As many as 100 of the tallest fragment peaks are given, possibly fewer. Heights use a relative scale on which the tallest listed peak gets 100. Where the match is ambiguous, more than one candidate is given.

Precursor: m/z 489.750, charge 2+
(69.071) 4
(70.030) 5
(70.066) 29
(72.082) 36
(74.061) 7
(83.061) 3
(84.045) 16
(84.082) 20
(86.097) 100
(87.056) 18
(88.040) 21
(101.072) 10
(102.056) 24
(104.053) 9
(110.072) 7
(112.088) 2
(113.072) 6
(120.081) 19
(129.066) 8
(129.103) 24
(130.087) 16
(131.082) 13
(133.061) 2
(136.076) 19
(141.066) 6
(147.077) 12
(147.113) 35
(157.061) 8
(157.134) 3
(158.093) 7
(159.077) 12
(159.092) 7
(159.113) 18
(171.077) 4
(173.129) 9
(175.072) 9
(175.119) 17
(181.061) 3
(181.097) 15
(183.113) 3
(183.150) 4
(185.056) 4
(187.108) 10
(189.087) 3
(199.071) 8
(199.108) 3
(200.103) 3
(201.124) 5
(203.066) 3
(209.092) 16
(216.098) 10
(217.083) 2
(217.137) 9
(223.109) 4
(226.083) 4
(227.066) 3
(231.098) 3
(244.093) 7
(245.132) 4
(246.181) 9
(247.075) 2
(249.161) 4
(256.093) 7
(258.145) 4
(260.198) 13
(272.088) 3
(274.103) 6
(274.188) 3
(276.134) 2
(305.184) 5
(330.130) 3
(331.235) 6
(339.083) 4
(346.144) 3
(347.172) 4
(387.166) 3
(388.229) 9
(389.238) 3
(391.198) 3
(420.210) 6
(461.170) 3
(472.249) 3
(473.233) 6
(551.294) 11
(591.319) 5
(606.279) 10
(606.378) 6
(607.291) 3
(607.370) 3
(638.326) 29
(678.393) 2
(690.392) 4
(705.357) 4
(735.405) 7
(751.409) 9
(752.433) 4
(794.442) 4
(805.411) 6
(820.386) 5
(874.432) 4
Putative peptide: NEEFQAIK (fairly confident, 95%)
Modified residues: none | Backbone bonds with an ion: 4 of 7 | Neutral mass: 977.485 Da
Peak identities:
84.045	imm(E-H2O)
84.082	imm(K-NH3)
86.097	imm(L/I)
87.056	a1
101.072	imm(Q)
102.056	imm(E)
120.081	imm(F)
129.103	y1-H2O
130.087	y1-NH3
147.113	y1
216.098	a2
226.083	b2-H2O
227.066	b2-NH3
244.093	b2
260.198	y2
331.235	y3
347.172	int. FQA
735.405	y6

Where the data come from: Peptides were generated by digestion with trypsin. The experiment used HCD for fragmentation.